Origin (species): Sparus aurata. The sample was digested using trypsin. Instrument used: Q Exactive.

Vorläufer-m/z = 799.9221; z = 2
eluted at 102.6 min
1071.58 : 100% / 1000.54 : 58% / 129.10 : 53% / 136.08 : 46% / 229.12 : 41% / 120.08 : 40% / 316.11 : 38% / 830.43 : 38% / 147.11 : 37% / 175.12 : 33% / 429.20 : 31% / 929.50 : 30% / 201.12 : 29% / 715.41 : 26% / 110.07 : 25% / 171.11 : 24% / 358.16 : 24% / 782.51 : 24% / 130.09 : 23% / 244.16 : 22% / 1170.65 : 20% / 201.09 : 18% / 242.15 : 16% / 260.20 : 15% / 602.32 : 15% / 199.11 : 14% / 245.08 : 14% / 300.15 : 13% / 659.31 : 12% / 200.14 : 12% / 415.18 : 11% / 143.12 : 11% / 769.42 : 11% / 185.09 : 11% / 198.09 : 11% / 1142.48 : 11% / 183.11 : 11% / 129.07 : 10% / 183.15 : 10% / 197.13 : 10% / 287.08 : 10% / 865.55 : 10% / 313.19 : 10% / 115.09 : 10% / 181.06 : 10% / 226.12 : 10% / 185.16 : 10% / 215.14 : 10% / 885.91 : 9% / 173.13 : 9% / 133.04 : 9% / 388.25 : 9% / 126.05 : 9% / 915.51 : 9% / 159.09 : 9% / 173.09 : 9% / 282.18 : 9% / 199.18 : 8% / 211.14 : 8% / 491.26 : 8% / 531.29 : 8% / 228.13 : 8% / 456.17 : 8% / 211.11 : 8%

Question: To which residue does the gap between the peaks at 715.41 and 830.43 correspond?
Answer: For a gap of 115.02, the match is aspartate (D), with residue mass 115.03.

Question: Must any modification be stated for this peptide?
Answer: Nope.

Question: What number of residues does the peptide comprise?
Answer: The peptide is 15 residues long.

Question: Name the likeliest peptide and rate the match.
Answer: LDEAVAAVDLAQVER (prob. 99%)

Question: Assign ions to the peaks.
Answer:
175.12	y1
201.12	a2
211.11	b2-H2O
229.12	b2
242.15	internal AVA
300.15	internal EAV
313.19	internal LAQ
316.11	internal DEA
358.16	b3
415.18	internal DEAV
429.20	b4
531.29	y4
602.32	y5
715.41	y6
830.43	y7
929.50	y8
1000.54	y9
1071.58	y10
1170.65	y11

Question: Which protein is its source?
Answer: Conserved oligomeric Golgi complex subunit 4 (COG4, A0A671UC72), residues 195 to 209.

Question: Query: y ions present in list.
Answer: y1, y4, y5, y6, y7, y8, y9, y10 and y11.

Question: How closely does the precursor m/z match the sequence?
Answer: Taking 799.9229 as the calculated m/z, the error equals -0.9 ppm.

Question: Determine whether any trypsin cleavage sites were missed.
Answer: Missed sites: 0.